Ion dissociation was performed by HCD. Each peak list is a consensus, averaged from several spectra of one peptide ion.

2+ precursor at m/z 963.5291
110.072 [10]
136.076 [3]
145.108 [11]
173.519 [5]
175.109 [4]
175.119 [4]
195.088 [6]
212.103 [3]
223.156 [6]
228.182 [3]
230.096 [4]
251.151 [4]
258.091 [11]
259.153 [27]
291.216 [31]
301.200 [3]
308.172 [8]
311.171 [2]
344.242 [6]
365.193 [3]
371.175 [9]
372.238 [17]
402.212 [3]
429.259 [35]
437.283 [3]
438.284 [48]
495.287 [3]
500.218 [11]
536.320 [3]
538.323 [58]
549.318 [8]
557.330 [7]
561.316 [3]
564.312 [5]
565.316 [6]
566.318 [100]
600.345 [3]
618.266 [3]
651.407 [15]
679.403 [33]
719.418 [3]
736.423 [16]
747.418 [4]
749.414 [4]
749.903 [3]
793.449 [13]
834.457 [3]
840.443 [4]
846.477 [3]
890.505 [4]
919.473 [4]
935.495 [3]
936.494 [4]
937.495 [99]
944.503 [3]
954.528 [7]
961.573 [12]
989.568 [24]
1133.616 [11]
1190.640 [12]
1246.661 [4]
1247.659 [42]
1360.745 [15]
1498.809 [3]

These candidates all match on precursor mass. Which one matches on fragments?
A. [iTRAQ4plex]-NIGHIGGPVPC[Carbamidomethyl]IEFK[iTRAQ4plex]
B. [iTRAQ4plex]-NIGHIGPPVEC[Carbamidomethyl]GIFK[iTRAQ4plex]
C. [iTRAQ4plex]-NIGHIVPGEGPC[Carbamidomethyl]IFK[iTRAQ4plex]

The answer is A. b and y ions matched to peaks: 20 for A, 13 for B and 11 for C.

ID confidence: almost certain, 99%
Peaks accounted for: 566.318 b4; 937.495 y6; 538.323 a4; 438.284 y2; 1247.659 y10; 429.259 b3; 679.403 b5; 291.216 y1; 259.153 b1; 989.568 b9; 372.238 b2; 736.423 b6; 651.407 a5; 1360.745 y11; 793.449 b7; 961.573 a9; 1190.640 y9; 500.218 internal-PC[Carbamidomethyl]IE; 145.108 tag ion; 1133.616 y8; 258.091 internal-PC[Carbamidomethyl]; 110.072 imm. H; 371.175 internal-PC[Carbamidomethyl]I; 308.172 internal-IGH; 549.318 y3-H2O; 954.528 p-H2O^2; 195.088 internal-GH; 344.242 a2; 223.156 internal-HI-CO; 1246.661 b11; 890.505 b8; 840.443 y5; 251.151 internal-HI; 230.096 internal-PC[Carbamidomethyl]-CO; 834.457 y14^2; 212.103 internal-GGP; 495.287 b9^2; 365.193 internal-GHIG; 311.171 internal-GGPV